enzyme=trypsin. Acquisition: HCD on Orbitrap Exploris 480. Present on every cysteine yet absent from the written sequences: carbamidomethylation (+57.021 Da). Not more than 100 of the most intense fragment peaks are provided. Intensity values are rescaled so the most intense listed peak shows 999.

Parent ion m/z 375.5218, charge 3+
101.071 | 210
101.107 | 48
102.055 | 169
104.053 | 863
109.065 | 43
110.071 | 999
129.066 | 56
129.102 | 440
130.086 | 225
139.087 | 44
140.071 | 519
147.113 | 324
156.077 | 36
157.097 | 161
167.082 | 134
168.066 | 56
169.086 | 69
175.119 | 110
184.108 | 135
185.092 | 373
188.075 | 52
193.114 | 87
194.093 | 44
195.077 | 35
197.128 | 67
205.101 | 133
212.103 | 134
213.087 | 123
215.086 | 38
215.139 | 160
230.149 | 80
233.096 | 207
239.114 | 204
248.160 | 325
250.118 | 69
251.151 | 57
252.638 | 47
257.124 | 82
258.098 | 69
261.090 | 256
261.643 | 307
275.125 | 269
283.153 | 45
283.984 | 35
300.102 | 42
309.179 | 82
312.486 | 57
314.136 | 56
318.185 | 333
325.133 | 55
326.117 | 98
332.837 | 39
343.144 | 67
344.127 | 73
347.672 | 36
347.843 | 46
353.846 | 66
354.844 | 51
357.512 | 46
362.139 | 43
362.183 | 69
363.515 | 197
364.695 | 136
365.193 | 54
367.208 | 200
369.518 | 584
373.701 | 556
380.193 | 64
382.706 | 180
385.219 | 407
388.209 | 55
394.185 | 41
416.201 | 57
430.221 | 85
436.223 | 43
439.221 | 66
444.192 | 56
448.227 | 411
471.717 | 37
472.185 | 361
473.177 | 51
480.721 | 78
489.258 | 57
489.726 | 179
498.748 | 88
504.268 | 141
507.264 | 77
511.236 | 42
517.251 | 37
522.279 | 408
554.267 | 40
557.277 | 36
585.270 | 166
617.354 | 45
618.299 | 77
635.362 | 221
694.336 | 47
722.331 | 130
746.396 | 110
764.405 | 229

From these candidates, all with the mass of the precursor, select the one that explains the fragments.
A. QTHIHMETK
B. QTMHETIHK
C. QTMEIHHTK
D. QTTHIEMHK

It is C, QTMEIHHTK.

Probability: 0.99
Peak identities: 101.071 -> a1, 101.107 -> Imm-K, 102.055 -> Imm-E, 104.053 -> Imm-M, 110.071 -> Imm-H, 129.102 -> y1-H2O, 130.086 -> y1-NH3, 147.113 -> y1, 184.108 -> y3-H2O(2+), 193.114 -> y3(2+), 205.101 -> internal TM-CO, 212.103 -> b2-H2O, 213.087 -> b2-NH3, 215.086 -> internal TM-H2O, 230.149 -> y2-H2O, 233.096 -> internal TM, 239.114 -> internal HT, 248.160 -> y2, 251.151 -> internal IH, 252.638 -> y4-H2O(2+), 261.090 -> internal ME, 261.643 -> y4(2+), 275.125 -> internal HH, 309.179 -> y5-H2O(2+), 318.185 -> y5(2+), 332.837 -> y8(3+), 343.144 -> b3-H2O, 344.127 -> b3-NH3, 362.139 -> internal TME, 362.183 -> internal EIH-H2O, 367.208 -> y3-H2O, 369.518 -> parent-H2O(3+), 373.701 -> y6-H2O(2+), 380.193 -> internal EIH, 382.706 -> y6(2+), 385.219 -> y3, 388.209 -> internal IHH, 439.221 -> y7-H2O(2+), 448.227 -> y7(2+), 472.185 -> b4-H2O, 480.721 -> b8-H2O(2+), 489.258 -> internal IHHT, 489.726 -> b8(2+), 498.748 -> y8(2+), 504.268 -> y4-H2O, 511.236 -> internal MEIH, 517.251 -> internal EIHH, 522.279 -> y4, 585.270 -> b5-H2O, 617.354 -> y5-H2O, 635.362 -> y5, 722.331 -> b6-H2O, 746.396 -> y6-H2O, 764.405 -> y6